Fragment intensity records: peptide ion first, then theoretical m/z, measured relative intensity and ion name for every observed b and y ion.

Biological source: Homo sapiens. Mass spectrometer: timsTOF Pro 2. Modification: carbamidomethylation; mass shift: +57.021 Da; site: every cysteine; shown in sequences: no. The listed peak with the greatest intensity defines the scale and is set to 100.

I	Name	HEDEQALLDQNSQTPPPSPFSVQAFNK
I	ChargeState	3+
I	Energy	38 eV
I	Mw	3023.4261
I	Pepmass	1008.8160
Ion m/z|rel_int|label
511.178|47.6|b4
519.274|100.0|y9++
639.237|57.7|b5
706.388|58.6|y6
708.370|64.4|y13++
710.274|64.0|b6
758.893|64.4|y14++
793.420|53.9|y7
805.358|66.4|b14++
823.358|34.6|b7
902.411|72.1|b16++
936.442|37.0|b8
1037.542|38.0|y9
1160.030|64.4|b21++
1209.564|61.0|b22++
1221.626|37.0|y11
1293.571|31.2|b11
1318.679|29.8|y12
1322.156|25.0|y24++
1415.732|28.9|y13

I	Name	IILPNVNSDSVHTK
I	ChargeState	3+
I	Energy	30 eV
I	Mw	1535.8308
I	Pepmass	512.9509
Ion m/z|rel_int|label
227.175|53.8|b2
340.259|42.3|b3
385.219|39.4|y3
484.288|35.7|y4
550.770|43.3|y10++
551.355|26.9|b5
571.320|54.1|y5
599.297|100.0|y11++
655.839|47.2|y12++
686.347|32.5|y6
712.381|6.6|y13++
773.379|68.5|y7
887.422|12.8|y8
986.490|26.9|y9
1100.533|35.4|y10

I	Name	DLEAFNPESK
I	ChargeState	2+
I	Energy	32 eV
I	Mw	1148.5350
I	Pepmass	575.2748
Ion m/z|rel_int|label
229.118|19.8|b2
358.161|51.4|b3
429.198|19.0|b4
460.240|35.7|y4
574.283|20.6|y5
576.266|18.0|b5
690.309|13.1|b6
721.352|21.4|y6
787.362|28.1|b7
792.389|100.0|y7
921.431|23.2|y8

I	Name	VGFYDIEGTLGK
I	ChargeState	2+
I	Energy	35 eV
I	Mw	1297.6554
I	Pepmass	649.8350
Ion m/z|rel_int|label
304.166|43.3|b3
467.229|50.4|b4
475.287|54.9|y5
582.256|32.6|b5
604.330|100.0|y6
832.441|55.8|y8
995.504|20.5|y9

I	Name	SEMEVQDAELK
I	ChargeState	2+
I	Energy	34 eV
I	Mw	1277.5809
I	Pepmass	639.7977
Ion m/z|rel_int|label
260.197|54.9|y2
348.122|32.0|b3
389.239|15.0|y3
460.277|91.7|y4
477.165|26.2|b4
575.304|49.0|y5
576.233|20.1|b5
703.362|51.8|y6
802.430|100.0|y7
931.473|74.7|y8
1062.514|25.9|y9

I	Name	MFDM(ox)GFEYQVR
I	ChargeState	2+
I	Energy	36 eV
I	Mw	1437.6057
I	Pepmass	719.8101
Ion m/z|rel_int|label
274.187|66.7|y2
279.116|50.0|b2
394.143|42.8|b3
402.246|61.4|y3
541.179|44.3|b4
565.309|100.0|y4
694.352|44.3|y5
841.420|34.5|y6
874.311|18.6|b7
898.442|80.3|y7
1045.477|68.2|y8
1160.504|43.2|y9